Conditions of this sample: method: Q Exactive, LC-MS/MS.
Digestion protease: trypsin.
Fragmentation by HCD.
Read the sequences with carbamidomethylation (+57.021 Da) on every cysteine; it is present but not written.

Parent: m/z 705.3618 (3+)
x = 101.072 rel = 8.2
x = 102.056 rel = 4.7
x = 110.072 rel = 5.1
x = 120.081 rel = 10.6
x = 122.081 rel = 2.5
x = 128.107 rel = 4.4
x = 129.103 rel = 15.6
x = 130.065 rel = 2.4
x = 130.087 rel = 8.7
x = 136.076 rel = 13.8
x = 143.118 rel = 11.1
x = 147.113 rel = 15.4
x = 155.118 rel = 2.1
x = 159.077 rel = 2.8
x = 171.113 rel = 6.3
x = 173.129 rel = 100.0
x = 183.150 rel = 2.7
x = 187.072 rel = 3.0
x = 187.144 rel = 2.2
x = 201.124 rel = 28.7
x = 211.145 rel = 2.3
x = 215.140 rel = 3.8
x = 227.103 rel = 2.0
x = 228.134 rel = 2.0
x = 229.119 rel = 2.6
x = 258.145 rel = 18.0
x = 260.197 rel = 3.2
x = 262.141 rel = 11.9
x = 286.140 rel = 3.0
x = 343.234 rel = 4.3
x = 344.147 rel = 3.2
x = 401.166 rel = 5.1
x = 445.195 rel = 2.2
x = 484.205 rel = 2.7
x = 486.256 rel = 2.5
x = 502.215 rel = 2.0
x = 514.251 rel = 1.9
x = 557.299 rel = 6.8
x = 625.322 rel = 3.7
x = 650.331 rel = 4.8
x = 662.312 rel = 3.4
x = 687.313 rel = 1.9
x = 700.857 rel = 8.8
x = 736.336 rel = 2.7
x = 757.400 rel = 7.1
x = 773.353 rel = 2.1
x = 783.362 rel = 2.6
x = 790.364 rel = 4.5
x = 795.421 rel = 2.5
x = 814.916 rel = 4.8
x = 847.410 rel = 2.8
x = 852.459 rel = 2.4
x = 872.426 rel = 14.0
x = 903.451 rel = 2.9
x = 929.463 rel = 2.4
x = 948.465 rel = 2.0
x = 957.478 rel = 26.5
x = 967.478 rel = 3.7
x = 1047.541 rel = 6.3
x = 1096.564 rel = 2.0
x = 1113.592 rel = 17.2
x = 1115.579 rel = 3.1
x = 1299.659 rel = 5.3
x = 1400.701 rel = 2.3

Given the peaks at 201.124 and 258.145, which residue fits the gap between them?
The step is 57.021; glycine (G) has residue mass 57.021 and matches it.

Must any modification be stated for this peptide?
No, there is none to report.

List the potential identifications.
{"TVGIDDLTGEPLIQREDDK": "99%"}

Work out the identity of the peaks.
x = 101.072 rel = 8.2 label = immonium Q
x = 102.056 rel = 4.7 label = immonium E
x = 110.072 rel = 5.1 label = unknown
x = 120.081 rel = 10.6 label = unknown
x = 122.081 rel = 2.5 label = unknown
x = 128.107 rel = 4.4 label = unknown
x = 129.103 rel = 15.6 label = y1-H2O
x = 130.065 rel = 2.4 label = unknown
x = 130.087 rel = 8.7 label = y1-NH3
x = 136.076 rel = 13.8 label = unknown
x = 143.118 rel = 11.1 label = int GI-CO
x = 147.113 rel = 15.4 label = y1
x = 155.118 rel = 2.1 label = unknown
x = 159.077 rel = 2.8 label = int TG
x = 171.113 rel = 6.3 label = int GI
x = 173.129 rel = 100.0 label = a2
x = 183.150 rel = 2.7 label = int PL-CO
x = 187.072 rel = 3.0 label = int GE
x = 187.144 rel = 2.2 label = int LT-CO
x = 201.124 rel = 28.7 label = b2
x = 211.145 rel = 2.3 label = int PL
x = 215.140 rel = 3.8 label = int LT
x = 227.103 rel = 2.0 label = int EP
x = 228.134 rel = 2.0 label = unknown
x = 229.119 rel = 2.6 label = int ID
x = 258.145 rel = 18.0 label = b3
x = 260.197 rel = 3.2 label = unknown
x = 262.141 rel = 11.9 label = y2
x = 286.140 rel = 3.0 label = int GID
x = 343.234 rel = 4.3 label = unknown
x = 344.147 rel = 3.2 label = int IDD
x = 401.166 rel = 5.1 label = int GIDD
x = 445.195 rel = 2.2 label = int DDLT
x = 484.205 rel = 2.7 label = unknown
x = 486.256 rel = 2.5 label = b5
x = 502.215 rel = 2.0 label = unknown
x = 514.251 rel = 1.9 label = unknown
x = 557.299 rel = 6.8 label = y9^2
x = 625.322 rel = 3.7 label = unknown
x = 650.331 rel = 4.8 label = y11^2
x = 662.312 rel = 3.4 label = y5
x = 687.313 rel = 1.9 label = unknown
x = 700.857 rel = 8.8 label = y12^2
x = 736.336 rel = 2.7 label = unknown
x = 757.400 rel = 7.1 label = y13^2
x = 773.353 rel = 2.1 label = unknown
x = 783.362 rel = 2.6 label = unknown
x = 790.364 rel = 4.5 label = y6
x = 795.421 rel = 2.5 label = unknown
x = 814.916 rel = 4.8 label = y14^2
x = 847.410 rel = 2.8 label = unknown
x = 852.459 rel = 2.4 label = unknown
x = 872.426 rel = 14.0 label = unknown
x = 903.451 rel = 2.9 label = y7
x = 929.463 rel = 2.4 label = unknown
x = 948.465 rel = 2.0 label = y17-H2O^2
x = 957.478 rel = 26.5 label = y17^2
x = 967.478 rel = 3.7 label = unknown
x = 1047.541 rel = 6.3 label = unknown
x = 1096.564 rel = 2.0 label = y9-NH3
x = 1113.592 rel = 17.2 label = y9
x = 1115.579 rel = 3.1 label = unknown
x = 1299.659 rel = 5.3 label = y11
x = 1400.701 rel = 2.3 label = y12